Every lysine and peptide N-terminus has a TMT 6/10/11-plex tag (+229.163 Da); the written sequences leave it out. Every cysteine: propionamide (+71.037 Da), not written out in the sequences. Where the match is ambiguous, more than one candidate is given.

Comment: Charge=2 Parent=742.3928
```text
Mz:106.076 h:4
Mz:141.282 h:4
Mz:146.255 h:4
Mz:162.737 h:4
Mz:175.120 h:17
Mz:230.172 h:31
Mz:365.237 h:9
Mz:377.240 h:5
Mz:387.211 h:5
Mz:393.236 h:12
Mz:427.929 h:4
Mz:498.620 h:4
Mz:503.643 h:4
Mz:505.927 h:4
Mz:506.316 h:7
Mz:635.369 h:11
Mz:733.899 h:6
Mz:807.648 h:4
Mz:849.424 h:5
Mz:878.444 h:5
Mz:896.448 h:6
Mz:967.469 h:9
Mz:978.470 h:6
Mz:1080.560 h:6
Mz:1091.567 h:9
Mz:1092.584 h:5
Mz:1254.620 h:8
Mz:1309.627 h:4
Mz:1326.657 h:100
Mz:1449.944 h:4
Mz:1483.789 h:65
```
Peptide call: YLECSALTQR (0.99)
Chemical formula: C61[13C]4H107N16[15N]O20S; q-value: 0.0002
Peak labels:
```text
Mz:106.076 h:4 annotation:unknown
Mz:141.282 h:4 annotation:unknown
Mz:146.255 h:4 annotation:unknown
Mz:162.737 h:4 annotation:unknown
Mz:175.120 h:17 annotation:y1
Mz:230.172 h:31 annotation:intact tag
Mz:365.237 h:9 annotation:a1
Mz:377.240 h:5 annotation:unknown
Mz:387.211 h:5 annotation:unknown
Mz:393.236 h:12 annotation:b1
Mz:427.929 h:4 annotation:unknown
Mz:498.620 h:4 annotation:unknown
Mz:503.643 h:4 annotation:unknown
Mz:505.927 h:4 annotation:unknown
Mz:506.316 h:7 annotation:b2
Mz:635.369 h:11 annotation:b3
Mz:733.899 h:6 annotation:unknown
Mz:807.648 h:4 annotation:unknown
Mz:849.424 h:5 annotation:y7
Mz:878.444 h:5 annotation:b5-H2O
Mz:896.448 h:6 annotation:b5
Mz:967.469 h:9 annotation:b6
Mz:978.470 h:6 annotation:y8
Mz:1080.560 h:6 annotation:b7
Mz:1091.567 h:9 annotation:y9
Mz:1092.584 h:5 annotation:unknown
Mz:1254.620 h:8 annotation:unknown
Mz:1309.627 h:4 annotation:unknown
Mz:1326.657 h:100 annotation:unknown
Mz:1449.944 h:4 annotation:unknown
Mz:1483.789 h:65 annotation:precursor
```

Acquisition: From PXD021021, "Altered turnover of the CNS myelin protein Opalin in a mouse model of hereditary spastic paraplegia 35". The sample is from Mus musculus. Conditions of this sample: material: brain myelin; mixed conditions: wild type and FA2H knockout at 6, 13 and 17 months. Proteins were proteolysed with trypsin. Spectra were acquired on LTQ Orbitrap Velos. Peaks come from MaxQuant's processed lists, in which most multiply charged fragments are given as 1+.